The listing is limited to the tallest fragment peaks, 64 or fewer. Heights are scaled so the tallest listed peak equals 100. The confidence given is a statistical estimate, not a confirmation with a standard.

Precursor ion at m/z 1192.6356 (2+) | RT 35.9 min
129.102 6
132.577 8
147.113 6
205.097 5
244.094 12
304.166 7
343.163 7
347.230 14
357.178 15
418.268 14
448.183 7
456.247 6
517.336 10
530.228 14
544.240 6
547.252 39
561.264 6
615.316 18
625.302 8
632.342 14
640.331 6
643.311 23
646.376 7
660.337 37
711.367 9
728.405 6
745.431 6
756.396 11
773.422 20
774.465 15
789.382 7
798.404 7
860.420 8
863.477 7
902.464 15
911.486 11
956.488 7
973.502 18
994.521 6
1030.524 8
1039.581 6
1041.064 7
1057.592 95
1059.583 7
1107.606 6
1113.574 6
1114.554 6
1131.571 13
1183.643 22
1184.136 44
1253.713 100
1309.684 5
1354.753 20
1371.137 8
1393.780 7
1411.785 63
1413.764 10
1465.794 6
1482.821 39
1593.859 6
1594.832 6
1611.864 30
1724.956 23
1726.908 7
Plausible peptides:
* GFVNEIIEAGTPVPGEKEVASLK - strong, 90%
Precursor mass error: -2.9 ppm | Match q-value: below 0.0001 | Protein match: H(2)/formate:CoB-CoM heterodisulfide,ferredoxin reductase subunit C2 (hdrC2, Q6LYD7) | Location: 10-32 | Stretches of unproven order: G1-F2, N4-E5, P12-V13, P14-K17, S21-L22
Fragment annotation: 1253.713 y(12)+, 1057.592 y(10)+, 1411.785 y(14)+, 1184.136 precursor-NH3++, 1482.821 y(15)+, 547.252 b(5)+, 660.337 b(6)+, 1611.864 y(16)+, 643.311 b(6)-NH3+, 1724.956 y(17)+, 1183.643 precursor-H2O++, 1354.753 y(13)+, 773.422 b(7)+, 973.502 b(9)+, 902.464 b(8)+, 357.178 int. NEI, 347.230 y(3)+, 418.268 y(4)+, 632.342 a(6)+, 530.228 b(5)-NH3+, 1131.571 b(11)+, 244.094 int. NE, 756.396 b(7)-NH3+, 517.336 y(5)+, 1030.524 b(10)+, 343.163 int. VNE, 646.376 y(6)+, 1041.064 y(20)++, 304.166 b(3)+, 1393.780 y(14)-H2O+, 456.247 int. VNEI, 1114.554 b(11)-NH3+, 1593.859 y(16)-H2O+, 640.331 int. PGEKEV, 745.431 a(7)+, 1039.581 y(10)-H2O+, 1465.794 y(15)-NH3+, 129.102 y(1)-H2O+, 1594.832 y(16)-NH3+, 147.113 y(1)+, 1309.684 b(13)-H2O+, 205.097 b(2)+

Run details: Species listed for the study: Nitratidesulfovibrio vulgaris str. Hildenborough and Methanococcus maripaludis S2. Sample conditions: treatment: monoculture; material: whole cells; medium: CCMA medium, anaerobic, 37 °C; time: stationary phase. The peptides come from proteins digested with trypsin. Recorded with HCD fragmentation (instrument: Orbitrap Exploris 480).